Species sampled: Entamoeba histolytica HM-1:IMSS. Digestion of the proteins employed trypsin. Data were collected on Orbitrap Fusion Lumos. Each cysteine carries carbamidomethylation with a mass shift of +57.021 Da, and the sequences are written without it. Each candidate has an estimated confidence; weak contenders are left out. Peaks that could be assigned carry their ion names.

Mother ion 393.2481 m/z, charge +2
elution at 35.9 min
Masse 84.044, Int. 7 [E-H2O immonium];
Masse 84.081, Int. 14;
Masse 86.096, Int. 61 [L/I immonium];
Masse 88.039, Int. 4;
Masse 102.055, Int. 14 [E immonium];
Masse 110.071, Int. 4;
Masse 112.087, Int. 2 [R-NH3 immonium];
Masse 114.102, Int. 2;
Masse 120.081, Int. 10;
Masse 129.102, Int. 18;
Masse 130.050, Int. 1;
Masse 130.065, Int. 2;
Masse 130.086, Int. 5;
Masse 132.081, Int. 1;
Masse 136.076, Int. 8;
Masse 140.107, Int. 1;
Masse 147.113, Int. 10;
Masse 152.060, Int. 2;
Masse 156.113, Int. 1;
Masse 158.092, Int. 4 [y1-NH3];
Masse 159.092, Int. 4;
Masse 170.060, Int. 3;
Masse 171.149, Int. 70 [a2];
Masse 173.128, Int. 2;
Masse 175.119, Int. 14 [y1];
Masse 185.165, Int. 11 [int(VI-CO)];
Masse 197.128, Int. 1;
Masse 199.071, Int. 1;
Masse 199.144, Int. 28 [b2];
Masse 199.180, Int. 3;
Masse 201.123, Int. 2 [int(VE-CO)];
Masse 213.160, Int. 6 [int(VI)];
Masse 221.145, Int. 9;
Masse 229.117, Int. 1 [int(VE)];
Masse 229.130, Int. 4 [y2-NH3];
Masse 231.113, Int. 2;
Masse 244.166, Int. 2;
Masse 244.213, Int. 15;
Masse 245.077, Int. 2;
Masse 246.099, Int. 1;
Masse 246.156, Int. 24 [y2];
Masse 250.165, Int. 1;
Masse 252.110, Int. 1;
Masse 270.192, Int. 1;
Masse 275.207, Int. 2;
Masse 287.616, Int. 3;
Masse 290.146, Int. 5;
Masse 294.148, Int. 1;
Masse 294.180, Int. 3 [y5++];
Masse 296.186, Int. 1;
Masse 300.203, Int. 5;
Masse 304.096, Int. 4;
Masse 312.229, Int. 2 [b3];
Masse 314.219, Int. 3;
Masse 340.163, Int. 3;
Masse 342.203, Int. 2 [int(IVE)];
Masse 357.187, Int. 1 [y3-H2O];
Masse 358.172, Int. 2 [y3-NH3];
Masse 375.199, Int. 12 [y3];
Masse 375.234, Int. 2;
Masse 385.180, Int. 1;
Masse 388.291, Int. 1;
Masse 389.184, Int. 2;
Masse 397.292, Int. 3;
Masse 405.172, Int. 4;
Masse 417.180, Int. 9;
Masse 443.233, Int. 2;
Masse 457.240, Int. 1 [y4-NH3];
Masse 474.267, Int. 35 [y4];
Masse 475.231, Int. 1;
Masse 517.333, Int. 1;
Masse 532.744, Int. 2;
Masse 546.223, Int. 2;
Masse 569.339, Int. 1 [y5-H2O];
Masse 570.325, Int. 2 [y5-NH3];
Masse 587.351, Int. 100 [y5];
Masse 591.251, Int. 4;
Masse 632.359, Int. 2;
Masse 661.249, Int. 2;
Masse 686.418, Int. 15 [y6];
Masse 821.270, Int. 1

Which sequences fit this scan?
VVIVEAR (secure)

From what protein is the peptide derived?
(2r)-phospho-3-sulfolactate synthase, putative (EHI_026480, C4M5W1), residues 168 to 174.